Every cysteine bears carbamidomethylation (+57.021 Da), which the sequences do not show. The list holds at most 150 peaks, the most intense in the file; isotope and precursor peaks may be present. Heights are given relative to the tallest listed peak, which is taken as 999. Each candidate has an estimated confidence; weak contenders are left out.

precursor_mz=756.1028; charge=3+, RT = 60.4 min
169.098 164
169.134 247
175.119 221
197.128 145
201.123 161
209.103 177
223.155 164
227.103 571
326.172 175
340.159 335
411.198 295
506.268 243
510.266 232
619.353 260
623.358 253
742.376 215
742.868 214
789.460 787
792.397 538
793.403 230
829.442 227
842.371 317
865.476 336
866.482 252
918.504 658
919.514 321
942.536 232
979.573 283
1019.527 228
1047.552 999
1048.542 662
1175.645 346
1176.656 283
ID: TTHAVLLEIIKEEGLLAPYR (very strong, 99%)
Formula: C104H172N26O30; Calculated monoisotopic mass: 2265.2733 Da; Precursor mass error: +5.9 ppm; Explained intensity: 57%; Cleavages seen: 12 of 19; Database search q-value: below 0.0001; Precursor neutral mass: 2265.287 Da
Peak annotations: [(175.119, "y1"), (506.268, "y4"), (619.353, "y5"), (789.460, "y7"), (918.504, "y8"), (1047.552, "y9"), (1175.645, "y10"), (340.159, "b3"), (411.198, "b4"), (510.266, "b5"), (623.358, "b6"), (865.476, "b8"), (169.098, "internal AP"), (209.103, "internal HA"), (866.482, "b8 M+1"), (919.514, "y8 M+1"), (1176.656, "y10 M+1")]

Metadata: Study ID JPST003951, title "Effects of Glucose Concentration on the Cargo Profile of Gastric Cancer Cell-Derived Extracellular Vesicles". The analysed material came from Mus musculus. Experimental condition: strain: GAN-KP gastric cancer cells; material: extracellular vesicles from conditioned medium. The digestion used trypsin. The instrument in this experiment was Q Exactive.